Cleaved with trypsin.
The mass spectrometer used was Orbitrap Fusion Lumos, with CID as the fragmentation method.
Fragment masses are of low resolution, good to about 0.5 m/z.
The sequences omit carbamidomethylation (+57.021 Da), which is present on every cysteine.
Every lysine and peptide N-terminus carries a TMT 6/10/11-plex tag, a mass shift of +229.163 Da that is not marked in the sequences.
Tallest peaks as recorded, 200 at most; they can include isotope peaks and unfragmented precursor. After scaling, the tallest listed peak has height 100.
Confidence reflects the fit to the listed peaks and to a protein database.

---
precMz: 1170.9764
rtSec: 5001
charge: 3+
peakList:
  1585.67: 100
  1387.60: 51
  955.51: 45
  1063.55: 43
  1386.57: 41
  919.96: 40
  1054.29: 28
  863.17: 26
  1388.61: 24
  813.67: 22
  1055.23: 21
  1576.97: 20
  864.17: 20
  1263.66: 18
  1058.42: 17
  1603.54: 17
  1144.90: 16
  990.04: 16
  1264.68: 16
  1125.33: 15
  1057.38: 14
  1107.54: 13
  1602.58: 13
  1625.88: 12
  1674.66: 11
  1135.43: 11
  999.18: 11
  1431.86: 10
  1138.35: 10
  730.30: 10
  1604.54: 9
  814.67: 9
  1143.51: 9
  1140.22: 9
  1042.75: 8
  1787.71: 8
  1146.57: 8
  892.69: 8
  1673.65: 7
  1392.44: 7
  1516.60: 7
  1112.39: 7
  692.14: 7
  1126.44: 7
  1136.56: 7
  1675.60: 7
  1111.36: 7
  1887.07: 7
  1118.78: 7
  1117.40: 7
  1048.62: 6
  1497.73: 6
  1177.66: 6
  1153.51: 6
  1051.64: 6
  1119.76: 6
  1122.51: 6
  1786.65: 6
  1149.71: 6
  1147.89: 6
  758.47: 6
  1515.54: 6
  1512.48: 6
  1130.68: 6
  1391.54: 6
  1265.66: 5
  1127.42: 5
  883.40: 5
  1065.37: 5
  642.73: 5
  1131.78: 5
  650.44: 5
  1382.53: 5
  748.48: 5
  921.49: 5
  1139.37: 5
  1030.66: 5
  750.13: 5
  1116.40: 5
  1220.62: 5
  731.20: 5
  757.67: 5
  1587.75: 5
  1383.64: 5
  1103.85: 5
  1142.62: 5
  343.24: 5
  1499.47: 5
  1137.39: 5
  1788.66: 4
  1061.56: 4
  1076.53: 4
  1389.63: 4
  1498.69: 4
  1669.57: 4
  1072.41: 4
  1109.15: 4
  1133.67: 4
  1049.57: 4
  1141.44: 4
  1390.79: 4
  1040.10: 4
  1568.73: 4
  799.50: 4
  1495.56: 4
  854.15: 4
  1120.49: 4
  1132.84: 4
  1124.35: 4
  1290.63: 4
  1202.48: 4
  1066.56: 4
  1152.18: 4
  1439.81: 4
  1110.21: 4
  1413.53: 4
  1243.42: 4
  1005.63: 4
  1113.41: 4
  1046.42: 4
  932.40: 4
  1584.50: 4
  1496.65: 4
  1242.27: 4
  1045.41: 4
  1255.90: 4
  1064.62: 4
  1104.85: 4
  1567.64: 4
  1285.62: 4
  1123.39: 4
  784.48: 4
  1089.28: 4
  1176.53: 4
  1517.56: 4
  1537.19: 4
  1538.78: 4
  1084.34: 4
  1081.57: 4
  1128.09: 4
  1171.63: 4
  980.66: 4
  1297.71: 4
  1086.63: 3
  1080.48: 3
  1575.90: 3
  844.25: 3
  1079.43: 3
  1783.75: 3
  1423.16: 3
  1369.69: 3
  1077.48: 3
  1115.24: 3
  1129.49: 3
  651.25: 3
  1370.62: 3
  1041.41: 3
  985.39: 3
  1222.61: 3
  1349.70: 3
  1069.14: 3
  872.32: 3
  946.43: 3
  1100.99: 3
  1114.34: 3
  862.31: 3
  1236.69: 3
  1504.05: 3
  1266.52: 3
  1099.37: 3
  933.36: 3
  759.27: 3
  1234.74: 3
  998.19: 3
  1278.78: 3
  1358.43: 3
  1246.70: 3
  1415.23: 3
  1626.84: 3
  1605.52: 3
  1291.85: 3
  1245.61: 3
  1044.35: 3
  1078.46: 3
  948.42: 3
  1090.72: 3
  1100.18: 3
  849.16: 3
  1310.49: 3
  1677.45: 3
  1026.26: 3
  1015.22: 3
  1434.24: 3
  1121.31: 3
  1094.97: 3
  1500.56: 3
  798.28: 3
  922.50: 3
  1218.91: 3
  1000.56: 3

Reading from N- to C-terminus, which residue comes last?
Arginine, written R.

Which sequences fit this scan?
LPPLPSLTSQPHQVLASEPIPFSDLQQVSR
Assignment confidence: 99%

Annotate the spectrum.
b4: 650.44
y6: 730.30
y6 isotope: 731.20
b13²⁺: 813.67
b14²⁺: 863.17
b15²⁺: 919.96
y8: 932.40
b16²⁺: 955.51
b17-NH3²⁺ or b17-H2O²⁺: 990.04
b8: 1048.62
b8 isotope: 1049.57
b18²⁺: 1063.55
y9: 1079.43
a9: 1107.54
b9: 1135.43
b9 isotope: 1136.56
y10: 1176.53
b10: 1263.66
b10 isotope: 1264.68
y12: 1386.57
y14-NH3: 1585.67
y14: 1602.58
b13: 1625.88
b13 isotope: 1626.84
y15: 1673.65

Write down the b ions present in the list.
b4, b8, b9, b10, b13, b14, b15, b16 and b18.